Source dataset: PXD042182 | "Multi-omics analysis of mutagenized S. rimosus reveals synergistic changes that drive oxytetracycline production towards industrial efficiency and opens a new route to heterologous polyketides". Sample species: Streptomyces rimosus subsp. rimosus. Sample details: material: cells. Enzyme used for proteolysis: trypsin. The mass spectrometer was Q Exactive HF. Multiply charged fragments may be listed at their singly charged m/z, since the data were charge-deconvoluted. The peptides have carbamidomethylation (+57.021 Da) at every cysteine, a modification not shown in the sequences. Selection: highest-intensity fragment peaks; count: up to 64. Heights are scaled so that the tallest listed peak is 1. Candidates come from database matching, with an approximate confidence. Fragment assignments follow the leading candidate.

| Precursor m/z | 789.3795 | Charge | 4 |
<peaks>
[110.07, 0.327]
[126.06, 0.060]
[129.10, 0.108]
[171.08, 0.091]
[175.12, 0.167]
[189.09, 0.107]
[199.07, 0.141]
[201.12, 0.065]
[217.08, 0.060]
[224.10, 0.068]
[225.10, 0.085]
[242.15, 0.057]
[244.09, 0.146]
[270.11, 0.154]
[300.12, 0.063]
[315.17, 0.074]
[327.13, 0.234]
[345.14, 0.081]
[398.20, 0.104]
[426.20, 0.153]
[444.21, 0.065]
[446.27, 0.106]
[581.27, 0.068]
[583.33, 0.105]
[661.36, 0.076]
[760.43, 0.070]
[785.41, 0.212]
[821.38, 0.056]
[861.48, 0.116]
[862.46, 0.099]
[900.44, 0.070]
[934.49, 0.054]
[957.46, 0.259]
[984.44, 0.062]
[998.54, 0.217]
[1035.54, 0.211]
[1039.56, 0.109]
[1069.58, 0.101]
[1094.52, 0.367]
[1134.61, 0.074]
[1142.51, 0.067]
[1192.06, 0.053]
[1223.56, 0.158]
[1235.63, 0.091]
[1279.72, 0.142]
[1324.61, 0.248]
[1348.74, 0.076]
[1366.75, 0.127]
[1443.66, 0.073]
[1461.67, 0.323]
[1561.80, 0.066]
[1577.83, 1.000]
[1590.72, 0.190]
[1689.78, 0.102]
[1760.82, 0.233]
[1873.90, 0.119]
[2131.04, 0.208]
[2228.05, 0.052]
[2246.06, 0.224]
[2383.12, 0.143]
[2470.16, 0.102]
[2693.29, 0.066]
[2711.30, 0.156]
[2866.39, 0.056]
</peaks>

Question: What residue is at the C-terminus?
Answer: R, that is, arginine.

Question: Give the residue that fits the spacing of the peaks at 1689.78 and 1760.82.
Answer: The separation is 71.04, consistent with alanine (A) at residue mass 71.04.

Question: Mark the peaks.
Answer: 1094.52 [y10]; 110.07 [immonium H]; 1461.67 [y13]; 957.46 [y9]; 1324.61 [y12]; 327.13 [b4-H2O]; 1760.82 [y16]; 2246.06 [y21]; 785.41 [y7]; 2131.04 [y20]; 1590.72 [y14]; 175.12 [y1]; 1223.56 [y11]; 2711.30 [y26]; 270.11 [b3-H2O]; 426.20 [b5-H2O]; 244.09 [int GDA]; 2383.12 [y22]; 199.07 [b2-H2O]; 1873.90 [y17]; 189.09 [a2]; 446.27 [y4]; 583.33 [y5]; 2470.16 [y23]; 1689.78 [y15]; 225.10 [int SH]; 345.14 [b4]; 315.17 [int SAGV]; 1443.66 [y13-H2O]; 900.44 [y8]; 2693.29 [y26-H2O]; 201.12 [int LS]; 444.21 [b5]; 217.08 [b2]; 242.15 [int GAL]; 1192.06 [y22 2+]; 2228.05 [y21-H2O]

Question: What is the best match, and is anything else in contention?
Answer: ESAGVGALSHDGSLIAVEHTEHGDAMHSAIR (99%)

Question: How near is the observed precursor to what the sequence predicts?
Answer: Using the theoretical m/z of 789.3797, one obtains an error of -0.3 ppm.

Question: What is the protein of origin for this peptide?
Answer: Prolyl endopeptidase (SRIMR7_18080, A0ABY3Z171), residues 174 to 204.

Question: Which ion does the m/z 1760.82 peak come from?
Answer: m/z 1760.82 = y16; the last 16 residues (AVEHTEHGDAMHSAIR), charge 1+.